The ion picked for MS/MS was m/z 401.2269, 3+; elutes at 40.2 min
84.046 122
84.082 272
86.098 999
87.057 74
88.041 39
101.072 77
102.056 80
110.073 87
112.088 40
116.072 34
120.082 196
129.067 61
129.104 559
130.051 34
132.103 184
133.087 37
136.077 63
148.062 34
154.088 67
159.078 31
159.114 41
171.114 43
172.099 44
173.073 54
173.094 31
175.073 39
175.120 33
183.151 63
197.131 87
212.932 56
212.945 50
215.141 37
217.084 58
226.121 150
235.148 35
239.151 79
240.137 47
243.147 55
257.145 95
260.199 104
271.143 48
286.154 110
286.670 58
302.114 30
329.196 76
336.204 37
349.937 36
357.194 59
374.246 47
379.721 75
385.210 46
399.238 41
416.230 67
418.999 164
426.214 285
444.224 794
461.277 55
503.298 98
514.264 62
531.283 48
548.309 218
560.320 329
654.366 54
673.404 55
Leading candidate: REASPLSSNKL (confident)
Modifications: none; Molecular formula: C50H88N16O18; Calculated mass: 1200.6463 Da; Bonds covered: 9 of 10; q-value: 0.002; Protein match: Zinc finger protein 711 (ZNF711, Q9Y462); Protein's organism: Homo sapiens; Neutral mass: 1200.659 Da; Stretches of unproven order: R1-E2
Ion assignments: 132.103 y1, 260.199 y2, 374.246 y3, 461.277 y4, 548.309 y5, 286.154 b2, 357.194 b3, 444.224 b4, 271.143 b5^2, 654.366 b6, 531.283 y5-NH3, 426.214 b4-H2O, 329.196 a3, 416.230 a4, 159.078 int AS, 175.073 int SS, 243.147 int NK, 385.210 int SPLS, 84.046 E-H2O immonium, 84.082 K-NH3 immonium, 86.098 L/I immonium, 87.057 N immonium, 102.056 E immonium, 112.088 R-NH3 immonium

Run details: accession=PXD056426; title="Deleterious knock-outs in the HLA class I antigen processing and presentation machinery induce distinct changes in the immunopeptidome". Material from Homo sapiens was analysed. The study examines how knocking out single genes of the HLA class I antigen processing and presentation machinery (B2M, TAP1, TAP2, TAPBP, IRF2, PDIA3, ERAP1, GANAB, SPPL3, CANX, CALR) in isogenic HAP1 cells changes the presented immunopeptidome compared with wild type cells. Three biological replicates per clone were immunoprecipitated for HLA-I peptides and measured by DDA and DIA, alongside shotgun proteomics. Recorded for this sample: strain: HAP1; material: cultured cells; extract: HLA class I immunopeptides (W6/32 immunoprecipitation). Note that the peptides were measured with no protease digestion. Spectra were acquired by HCD fragmentation; the instrument was Q Exactive HF.